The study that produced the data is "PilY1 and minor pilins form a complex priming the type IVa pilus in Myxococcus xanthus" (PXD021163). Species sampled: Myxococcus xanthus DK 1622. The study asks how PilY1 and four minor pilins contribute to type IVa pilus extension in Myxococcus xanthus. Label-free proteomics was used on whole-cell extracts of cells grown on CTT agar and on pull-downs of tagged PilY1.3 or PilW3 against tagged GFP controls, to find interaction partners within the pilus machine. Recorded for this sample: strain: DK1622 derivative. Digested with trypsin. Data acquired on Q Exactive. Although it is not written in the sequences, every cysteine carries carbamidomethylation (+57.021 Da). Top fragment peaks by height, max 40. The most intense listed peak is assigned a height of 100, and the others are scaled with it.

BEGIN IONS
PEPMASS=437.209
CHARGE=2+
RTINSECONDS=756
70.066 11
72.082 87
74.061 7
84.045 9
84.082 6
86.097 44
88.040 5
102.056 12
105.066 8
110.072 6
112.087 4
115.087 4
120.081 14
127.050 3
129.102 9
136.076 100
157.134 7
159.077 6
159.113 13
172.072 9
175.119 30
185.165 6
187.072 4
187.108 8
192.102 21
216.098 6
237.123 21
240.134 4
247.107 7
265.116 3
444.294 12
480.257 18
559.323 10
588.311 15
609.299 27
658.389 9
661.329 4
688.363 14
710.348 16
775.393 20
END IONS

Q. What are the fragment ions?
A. 175.119 = y1 | 480.257 = y4 | 609.299 = y5 | 710.348 = y6 | 265.116 = b2 | 247.107 = b2-H2O | 237.123 = a2 | 74.061 = imm(T) | 84.045 = imm(E-H2O) | 102.056 = imm(E) | 112.087 = imm(R-NH3) | 120.081 = imm(F) | 136.076 = imm(Y)

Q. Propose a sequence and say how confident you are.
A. YTEGFTR (0.99)
Probable co-eluting peptide: VSEDGIVR, 2+, precursor 437.73. Ions: 187.108 = b2 | 444.294 = y4 | 559.323 = y5 | 688.363 = y6 | 775.393 = y7